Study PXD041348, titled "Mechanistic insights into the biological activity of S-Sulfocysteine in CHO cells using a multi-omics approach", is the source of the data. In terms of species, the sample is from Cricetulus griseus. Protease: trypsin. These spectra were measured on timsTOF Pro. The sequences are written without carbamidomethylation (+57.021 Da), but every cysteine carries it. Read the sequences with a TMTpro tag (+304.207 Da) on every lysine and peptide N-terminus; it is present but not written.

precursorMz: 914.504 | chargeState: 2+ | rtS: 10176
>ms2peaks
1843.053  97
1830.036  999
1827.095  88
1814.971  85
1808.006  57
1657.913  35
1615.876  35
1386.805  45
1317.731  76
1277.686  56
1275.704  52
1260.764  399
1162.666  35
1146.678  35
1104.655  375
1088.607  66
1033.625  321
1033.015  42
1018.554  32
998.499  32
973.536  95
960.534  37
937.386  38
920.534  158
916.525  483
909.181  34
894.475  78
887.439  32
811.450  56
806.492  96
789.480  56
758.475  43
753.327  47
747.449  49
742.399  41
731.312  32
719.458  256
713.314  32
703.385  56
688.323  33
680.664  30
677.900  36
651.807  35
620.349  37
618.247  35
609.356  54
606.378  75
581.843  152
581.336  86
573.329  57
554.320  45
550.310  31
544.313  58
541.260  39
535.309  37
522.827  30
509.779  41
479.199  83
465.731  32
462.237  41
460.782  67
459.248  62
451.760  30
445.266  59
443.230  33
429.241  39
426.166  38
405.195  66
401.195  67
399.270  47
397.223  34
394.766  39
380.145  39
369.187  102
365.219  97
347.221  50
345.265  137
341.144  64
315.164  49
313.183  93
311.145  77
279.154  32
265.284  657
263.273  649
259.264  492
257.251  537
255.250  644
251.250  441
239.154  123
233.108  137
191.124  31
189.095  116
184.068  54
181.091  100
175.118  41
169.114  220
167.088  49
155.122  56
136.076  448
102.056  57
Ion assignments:
102.056	imm(E)
136.076	imm(Y)
405.195	y4
606.378	b3
719.458	b4
806.492	b5
920.534	b6
1033.625	b7
1104.655	b8
1260.764	b10
Call: STLLSNLAGVYSEVA
Match confidence: firm
Mods: only the fixed ones | Bonds covered: 8 of 14 | Neutral mass: 1826.993 Da | Specificity: one end was not made by the enzyme